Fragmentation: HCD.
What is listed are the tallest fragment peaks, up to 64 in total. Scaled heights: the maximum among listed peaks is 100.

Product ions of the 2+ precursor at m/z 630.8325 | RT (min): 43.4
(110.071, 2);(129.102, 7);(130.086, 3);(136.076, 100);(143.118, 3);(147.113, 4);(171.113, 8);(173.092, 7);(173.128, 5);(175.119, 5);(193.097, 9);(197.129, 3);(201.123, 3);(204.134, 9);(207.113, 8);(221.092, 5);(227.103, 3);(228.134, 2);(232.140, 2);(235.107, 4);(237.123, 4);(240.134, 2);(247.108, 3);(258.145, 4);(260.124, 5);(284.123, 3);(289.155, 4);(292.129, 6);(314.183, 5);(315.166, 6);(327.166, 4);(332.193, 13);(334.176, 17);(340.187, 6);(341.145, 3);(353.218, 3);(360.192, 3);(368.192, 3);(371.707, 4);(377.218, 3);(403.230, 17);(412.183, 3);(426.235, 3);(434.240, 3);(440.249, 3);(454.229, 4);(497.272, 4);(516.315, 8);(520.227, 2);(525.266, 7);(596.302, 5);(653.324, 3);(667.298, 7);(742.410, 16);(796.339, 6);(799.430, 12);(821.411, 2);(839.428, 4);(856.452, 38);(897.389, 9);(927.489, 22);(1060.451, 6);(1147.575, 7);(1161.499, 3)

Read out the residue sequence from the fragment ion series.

Taking the precursor at m/z 630.8325 with its charge of 2+, we get a neutral mass of 1259.650 Da.

y ladder, starting at 19.018 for water plus a proton, read from the C-terminus:
y1 147.113: +128.095 = K
y2 204.134: +57.021 = G
y3 332.193: +128.059 = Q
y4 403.230: +71.037 = A
y5 516.315: +113.085 = L/I
y7 742.410: +226.095 = possibly E + P (order not shown)
y8 799.430: +57.020 = G
y9 856.452: +57.022 = G
y10 927.489: +71.037 = A
y12 1147.575: +220.086 = possibly G + Y (order not shown)
Last y -> MH+ (whole peptide): 113.08 = L/I

b ions: N-terminus first, starting mass one proton (1.007):
b2 171.113: +170.106 = possibly A + V, or G + L/I (order not shown)
b3 334.176: +163.063 = Y

The complement of y 1147.575 lies 57.02 from b 171.113: G

From these steps alone: LGYAGG{226.095}LAQGK. Each L may be isoleucine.

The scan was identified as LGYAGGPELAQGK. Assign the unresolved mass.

226.095: PE, 226.095 by calculation
Its calculated mass is 1259.651 Da, and the precursor gives 1259.650.

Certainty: high, 99%
Peak identities: Y immonium (136.076), y9 (856.452), y10 (927.489), y4 (403.230), b3 (334.176), y7 (742.410), y3 (332.193), y8 (799.430), GY-CO internal (193.097), y2 (204.134), y5 (516.315), YA-CO internal (207.113), b2 (171.113), y12 (1147.575), y1-H2O (129.102), GYA internal (292.129), y3-NH3 (315.166), PEL internal (340.187), GY internal (221.092), y3-H2O (314.183), PELAQG internal (596.302), y9-NH3 (839.428), YA internal (235.107), y1 (147.113), y7++ (371.707), PE internal (227.103), a2 (143.118), GPE internal (284.123), GGPE internal (341.145), y1-NH3 (130.086)